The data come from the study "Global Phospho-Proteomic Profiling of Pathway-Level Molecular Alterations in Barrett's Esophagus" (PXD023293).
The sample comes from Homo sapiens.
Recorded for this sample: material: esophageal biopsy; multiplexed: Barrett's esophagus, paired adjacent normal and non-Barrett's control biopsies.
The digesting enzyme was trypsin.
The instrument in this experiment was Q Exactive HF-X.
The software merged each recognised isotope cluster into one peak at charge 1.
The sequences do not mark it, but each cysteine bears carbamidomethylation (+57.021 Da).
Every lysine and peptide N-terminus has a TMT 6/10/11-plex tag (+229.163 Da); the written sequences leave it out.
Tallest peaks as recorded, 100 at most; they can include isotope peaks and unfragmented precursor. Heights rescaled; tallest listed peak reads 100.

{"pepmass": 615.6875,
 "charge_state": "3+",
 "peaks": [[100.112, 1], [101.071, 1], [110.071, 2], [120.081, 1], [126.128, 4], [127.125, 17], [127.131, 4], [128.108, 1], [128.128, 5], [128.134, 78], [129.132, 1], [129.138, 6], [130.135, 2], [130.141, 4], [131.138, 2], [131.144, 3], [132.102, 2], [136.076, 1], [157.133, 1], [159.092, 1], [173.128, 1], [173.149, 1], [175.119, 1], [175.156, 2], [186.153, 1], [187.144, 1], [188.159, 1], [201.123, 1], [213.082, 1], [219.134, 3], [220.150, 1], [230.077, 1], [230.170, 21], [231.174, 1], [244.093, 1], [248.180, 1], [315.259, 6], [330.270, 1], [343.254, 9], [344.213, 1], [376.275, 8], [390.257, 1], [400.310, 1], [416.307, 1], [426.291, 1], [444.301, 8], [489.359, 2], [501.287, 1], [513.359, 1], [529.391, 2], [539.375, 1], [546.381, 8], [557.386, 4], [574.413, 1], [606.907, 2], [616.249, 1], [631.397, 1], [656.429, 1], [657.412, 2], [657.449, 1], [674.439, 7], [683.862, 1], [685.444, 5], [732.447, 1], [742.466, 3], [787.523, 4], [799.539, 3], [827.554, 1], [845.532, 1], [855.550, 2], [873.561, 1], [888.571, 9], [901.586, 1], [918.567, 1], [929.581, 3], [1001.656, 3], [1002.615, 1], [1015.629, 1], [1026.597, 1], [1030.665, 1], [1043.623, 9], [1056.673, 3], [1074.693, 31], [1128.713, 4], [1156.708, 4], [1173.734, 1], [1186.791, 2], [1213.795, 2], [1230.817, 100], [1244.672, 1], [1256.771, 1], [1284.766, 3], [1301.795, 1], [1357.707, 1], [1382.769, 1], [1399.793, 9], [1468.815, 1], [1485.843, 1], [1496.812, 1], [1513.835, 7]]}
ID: NVKENIQDNISL
Confidence: 90%
PTMs: only the fixed ones | Formula: C74[13C]8H139N19[15N]2O26 | Theoretical neutral mass: 1844.0409 Da | Share of listed intensity explained: 44% | Cleavages seen: 9 of 11 | Protein match: Inter-alpha-trypsin inhibitor heavy chain H2 (ITIH2, P19823) | Species: Homo sapiens | Measured neutral mass: 1844.041 Da | Specificity: one end was not made by the enzyme | Order not fixed by the main ion series: V2-E4
Annotated peaks:
immonium Q 101.071
reporter 126.128
reporter 127.125
reporter 127.131
reporter 128.128
reporter 128.134
reporter 129.132
reporter 129.138
reporter 130.135
reporter 130.141
reporter 131.138
reporter 131.144
y1 132.102
y2-H2O 201.123
y2 219.134
tag ion 230.170
tag ion isotope 231.174
b1 344.213
y11³⁺ 501.287
a4 901.586
b4 929.581
a5 1015.629
b5-NH3 1026.597
b5 1043.623
a6 1128.713
b6 1156.708
a7 1256.771
b7 1284.766
b8-NH3 1382.769
b8 1399.793
a9 1485.843
b9-NH3 1496.812
b9 1513.835